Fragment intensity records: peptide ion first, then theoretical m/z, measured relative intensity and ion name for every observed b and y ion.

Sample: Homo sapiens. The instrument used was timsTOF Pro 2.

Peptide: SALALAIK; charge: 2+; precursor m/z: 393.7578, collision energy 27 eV
260.197 : 33 "y2"
272.160 : 26 "b3"
331.234 : 22 "y3"
343.198 : 46 "b4"
444.318 : 100 "y4"
456.282 : 24 "b5"
515.355 : 52 "y5"
628.439 : 89 "y6"
699.476 : 38 "y7"

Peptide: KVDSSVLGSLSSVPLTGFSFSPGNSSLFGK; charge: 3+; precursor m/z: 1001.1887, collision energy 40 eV
204.134 : 29 "y2"
351.203 : 41 "y3"
437.237 : 45 "b9^2"
453.738 : 91 "y9^2"
464.287 : 19 "y4"
497.254 : 78 "y10^2"
551.319 : 33 "y5"
614.304 : 80 "y12^2"
616.330 : 29 "b6"
630.346 : 39 "b13^2"
638.351 : 30 "y6"
678.872 : 25 "b14^2"
687.838 : 25 "y13^2"
716.349 : 35 "y14^2"
729.414 : 27 "b7"
735.414 : 44 "b15^2"
752.394 : 17 "y7"
766.873 : 35 "y15^2"
785.938 : 39 "b16^2"
786.436 : 37 "b8"
809.415 : 18 "y8"
814.449 : 32 "b17^2"
871.941 : 100 "y17^2"
873.468 : 17 "b9"
887.983 : 39 "b18^2"
906.468 : 92 "y9"
921.475 : 36 "y18^2"
931.499 : 30 "b19^2"
986.552 : 19 "b10"
993.500 : 45 "y10"
1008.507 : 12 "y20^2"
1048.549 : 34 "b21^2"
1065.049 : 29 "y21^2"
1073.584 : 18 "b11"
1140.568 : 18 "y11"
1160.616 : 10 "b12"
1182.608 : 37 "b24^2"
1227.600 : 18 "y12"
1259.684 : 31 "b13"
1326.182 : 33 "b27^2"
1374.669 : 30 "y13"
1399.716 : 34 "b28^2"
1431.690 : 19 "y14"
1469.821 : 27 "b15"
1532.738 : 29 "y15"
1570.869 : 24 "b16"
1627.890 : 14 "b17"

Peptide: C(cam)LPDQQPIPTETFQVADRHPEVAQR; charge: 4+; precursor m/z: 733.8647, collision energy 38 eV
371.175 : 37 "b3"
374.215 : 49 "y3"
473.283 : 39 "y4"
486.202 : 47 "b4"
496.773 : 74 "y8^2"
589.805 : 65 "y10^2"
614.260 : 23 "b5"
639.339 : 37 "y11^2"
699.378 : 39 "y6"
703.368 : 38 "y12^2"
742.319 : 83 "b6"
776.903 : 58 "y13^2"
827.426 : 70 "y14^2"
836.437 : 42 "y7"
891.948 : 27 "y15^2"
942.472 : 34 "y16^2"
952.456 : 23 "b8"
990.998 : 70 "y17^2"
992.538 : 31 "y8"
1047.540 : 59 "y18^2"
1096.066 : 100 "y19^2"
1178.603 : 46 "y10"
1277.671 : 5 "y11"
1279.599 : 40 "b11"

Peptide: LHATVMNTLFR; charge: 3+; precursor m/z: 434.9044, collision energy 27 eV
322.187 : 80 "y2"
391.205 : 36 "y6^2"
423.235 : 38 "b4"
435.271 : 54 "y3"
522.303 : 59 "b5"
536.319 : 100 "y4"
650.362 : 43 "y5"
767.387 : 40 "b7"
981.519 : 55 "y8"

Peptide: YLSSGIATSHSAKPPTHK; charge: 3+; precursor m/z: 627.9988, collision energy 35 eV
277.155 : 32 "b2"
364.187 : 32 "b3"
451.219 : 51 "b4"
501.778 : 69 "y9^2"
545.294 : 52 "y10^2"
579.325 : 100 "y5"
595.817 : 49 "y11^2"
621.324 : 24 "b6"
687.878 : 51 "y13^2"
716.389 : 63 "y14^2"
759.905 : 35 "y15^2"
778.457 : 50 "y7"
793.409 : 65 "b8"
803.421 : 76 "y16^2"
859.963 : 70 "y17^2"
865.489 : 18 "y8"
1002.548 : 41 "y9"
1089.580 : 41 "y10"
1190.628 : 20 "y11"